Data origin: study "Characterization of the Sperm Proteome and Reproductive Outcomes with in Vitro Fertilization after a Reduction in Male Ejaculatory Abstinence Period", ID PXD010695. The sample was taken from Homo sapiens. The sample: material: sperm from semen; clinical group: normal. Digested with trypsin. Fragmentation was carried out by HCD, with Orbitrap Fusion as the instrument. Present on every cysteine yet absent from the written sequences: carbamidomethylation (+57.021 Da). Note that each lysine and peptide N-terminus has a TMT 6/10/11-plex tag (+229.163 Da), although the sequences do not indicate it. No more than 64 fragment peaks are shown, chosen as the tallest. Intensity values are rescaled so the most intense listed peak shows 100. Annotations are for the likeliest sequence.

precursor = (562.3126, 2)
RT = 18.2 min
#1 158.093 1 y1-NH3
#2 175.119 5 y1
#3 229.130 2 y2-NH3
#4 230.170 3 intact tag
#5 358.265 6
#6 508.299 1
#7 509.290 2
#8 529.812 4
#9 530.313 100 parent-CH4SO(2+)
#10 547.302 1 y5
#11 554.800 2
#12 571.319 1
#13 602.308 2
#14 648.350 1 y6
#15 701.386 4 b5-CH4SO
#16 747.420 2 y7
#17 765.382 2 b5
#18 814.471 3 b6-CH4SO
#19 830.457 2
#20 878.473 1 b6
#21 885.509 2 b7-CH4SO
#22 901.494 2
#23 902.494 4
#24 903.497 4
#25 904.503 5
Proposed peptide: M[Oxidation]VTMGIAR [0.90]
Formula: C44[13C]4H87N12[15N]O13S2
Monoisotopic mass: 1122.6092 Da
Mass error: +1.3 ppm
Intensity explained: 78%
Bonds covered: 6 of 7
Species: Homo sapiens
Precursor neutral mass: 1122.611 Da